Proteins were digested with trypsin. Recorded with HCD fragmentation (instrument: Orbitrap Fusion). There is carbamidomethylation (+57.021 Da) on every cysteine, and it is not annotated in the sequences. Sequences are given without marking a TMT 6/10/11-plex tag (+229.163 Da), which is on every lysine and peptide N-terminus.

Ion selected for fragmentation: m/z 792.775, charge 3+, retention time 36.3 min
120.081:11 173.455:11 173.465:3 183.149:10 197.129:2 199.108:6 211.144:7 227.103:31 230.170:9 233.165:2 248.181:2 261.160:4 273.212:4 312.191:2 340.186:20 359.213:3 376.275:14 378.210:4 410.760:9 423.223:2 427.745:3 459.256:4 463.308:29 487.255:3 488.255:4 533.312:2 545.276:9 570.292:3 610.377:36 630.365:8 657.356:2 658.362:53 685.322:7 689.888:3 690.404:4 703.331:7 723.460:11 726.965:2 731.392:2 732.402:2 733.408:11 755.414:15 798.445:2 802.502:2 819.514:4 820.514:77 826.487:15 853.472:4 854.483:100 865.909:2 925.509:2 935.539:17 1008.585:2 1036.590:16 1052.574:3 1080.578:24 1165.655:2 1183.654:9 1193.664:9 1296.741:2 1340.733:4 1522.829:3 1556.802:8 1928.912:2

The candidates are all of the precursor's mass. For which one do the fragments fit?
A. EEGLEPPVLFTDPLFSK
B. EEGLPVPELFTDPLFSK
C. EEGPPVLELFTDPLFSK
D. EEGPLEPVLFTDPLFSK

Candidate B.

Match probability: 0.99
Ions assigned: b6+ at 854.483, y5+ at 820.514, b4+ at 658.362, y3+ at 610.377, PE internal at 227.103, y2+ at 463.308, b8+ at 1080.578, PEL internal at 340.186, y6+ at 935.539, y7+ at 1036.590, a6+ at 826.487, b5+ at 755.414, y1+ at 376.275, y4+ at 723.460, immonium F at 120.081, LP-CO internal at 183.149, intact tag at 230.170, b9+ at 1193.664, b3+ at 545.276, y5++ at 410.760, y8+ at 1183.654, a4+ at 630.365, b12+ at 1556.802, PELFTD internal at 703.331, LP internal at 211.144, PE-CO internal at 199.108, LF internal at 261.160, b2+ at 488.255, b10+ at 1340.733, PELF internal at 487.255, b1+ at 359.213, y11+ at 1522.829, y8-H2O+ at 1165.655, LF-CO internal at 233.165, y9+ at 1296.741, PVPE internal at 423.223, PV internal at 197.129, y5-H2O+ at 802.502